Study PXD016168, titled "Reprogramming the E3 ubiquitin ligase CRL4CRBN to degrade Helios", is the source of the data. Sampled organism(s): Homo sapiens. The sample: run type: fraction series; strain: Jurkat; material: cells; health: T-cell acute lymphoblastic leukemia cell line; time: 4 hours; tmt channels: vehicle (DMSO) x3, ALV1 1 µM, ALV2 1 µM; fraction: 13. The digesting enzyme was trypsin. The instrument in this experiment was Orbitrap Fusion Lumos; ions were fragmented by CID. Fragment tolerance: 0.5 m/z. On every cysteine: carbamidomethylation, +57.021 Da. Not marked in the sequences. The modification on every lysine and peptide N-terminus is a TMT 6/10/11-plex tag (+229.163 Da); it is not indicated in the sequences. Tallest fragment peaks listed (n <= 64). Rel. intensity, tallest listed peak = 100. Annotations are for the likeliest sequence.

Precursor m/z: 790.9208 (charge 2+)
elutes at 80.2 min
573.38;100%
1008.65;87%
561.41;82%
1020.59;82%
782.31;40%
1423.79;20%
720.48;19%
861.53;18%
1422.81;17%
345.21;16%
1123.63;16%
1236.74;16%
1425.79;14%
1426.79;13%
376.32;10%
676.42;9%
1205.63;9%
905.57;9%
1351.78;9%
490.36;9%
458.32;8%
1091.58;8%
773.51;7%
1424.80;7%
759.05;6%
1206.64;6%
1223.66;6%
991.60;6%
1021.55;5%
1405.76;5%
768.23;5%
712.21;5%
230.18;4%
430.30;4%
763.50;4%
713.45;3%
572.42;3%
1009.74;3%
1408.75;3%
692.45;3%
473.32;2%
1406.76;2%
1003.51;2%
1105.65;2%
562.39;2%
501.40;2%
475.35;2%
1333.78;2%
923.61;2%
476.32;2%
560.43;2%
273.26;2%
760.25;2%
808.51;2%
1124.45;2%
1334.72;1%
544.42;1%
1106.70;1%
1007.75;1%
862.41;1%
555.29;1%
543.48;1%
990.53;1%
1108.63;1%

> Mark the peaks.
b1+ 345.21, y1+ 376.32, a2+ 430.30, b2+ 458.32, y2-NH3+ 473.32, y2+ 490.36, y3+ 561.41, b3+ 573.38, y4+ 676.42, a4+ 692.45, b4+ 720.48, a5+ 763.50, p-H2O++ 782.31, y6+ 861.53, y6+ iso1 862.41, b6+ 905.57, y7-NH3+ 991.60, b7-NH3+ 1003.51, y7+ 1008.65, y7+ iso1 1009.74, b7+ 1020.59, b7+ iso1 1021.55, b8+ 1091.58, y8-H2O+ 1105.65, y8-H2O+ iso1 1106.70, y8+ 1123.63, y8+ iso1 1124.45, b9+ 1205.63, b9+ iso1 1206.64, y9+ 1236.74

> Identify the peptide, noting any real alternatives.
DLDFANDANK
Confidence: 0.99